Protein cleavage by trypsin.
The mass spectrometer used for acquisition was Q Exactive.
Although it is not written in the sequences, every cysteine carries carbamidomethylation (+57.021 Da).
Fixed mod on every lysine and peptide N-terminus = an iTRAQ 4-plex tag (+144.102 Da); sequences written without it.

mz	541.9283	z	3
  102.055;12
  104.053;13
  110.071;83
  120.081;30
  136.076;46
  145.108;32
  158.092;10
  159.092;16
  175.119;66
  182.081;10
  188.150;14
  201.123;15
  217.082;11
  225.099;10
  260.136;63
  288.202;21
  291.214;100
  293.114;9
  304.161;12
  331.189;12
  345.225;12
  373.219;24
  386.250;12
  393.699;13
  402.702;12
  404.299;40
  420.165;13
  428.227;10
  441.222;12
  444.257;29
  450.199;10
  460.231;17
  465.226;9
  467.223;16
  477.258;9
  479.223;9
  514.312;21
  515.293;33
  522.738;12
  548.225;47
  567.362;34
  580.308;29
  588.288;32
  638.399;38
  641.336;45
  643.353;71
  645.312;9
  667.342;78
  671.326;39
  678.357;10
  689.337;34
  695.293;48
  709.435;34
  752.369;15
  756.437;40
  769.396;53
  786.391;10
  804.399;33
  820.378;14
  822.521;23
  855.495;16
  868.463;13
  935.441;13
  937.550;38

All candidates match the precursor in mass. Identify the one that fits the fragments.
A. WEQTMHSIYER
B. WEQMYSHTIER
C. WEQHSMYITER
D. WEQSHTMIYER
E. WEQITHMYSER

A (WEQTMHSIYER).

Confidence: near certain
Matched peaks: 102.06 [immonium E] | 104.05 [immonium M] | 110.07 [immonium H] | 136.08 [immonium Y] | 145.11 [cleaved tag] | 158.09 [y(1)-NH3+] | 159.09 [immonium W] | 175.12 [y(1)+] | 304.16 [y(2)+] | 331.19 [b(1)+] | 393.70 [y(6)-H2O++] | 402.70 [y(6)++] | 450.20 [y(3)-NH3+] | 460.23 [b(2)+] | 467.22 [y(3)+] | 479.22 [b(6)++] | 522.74 [b(7)++] | 580.31 [y(4)+] | 588.29 [b(3)+] | 667.34 [y(5)+] | 671.33 [b(4)-H2O+] | 689.34 [b(4)+] | 786.39 [y(6)-H2O+] | 804.40 [y(6)+] | 820.38 [b(5)+] | 935.44 [y(7)+]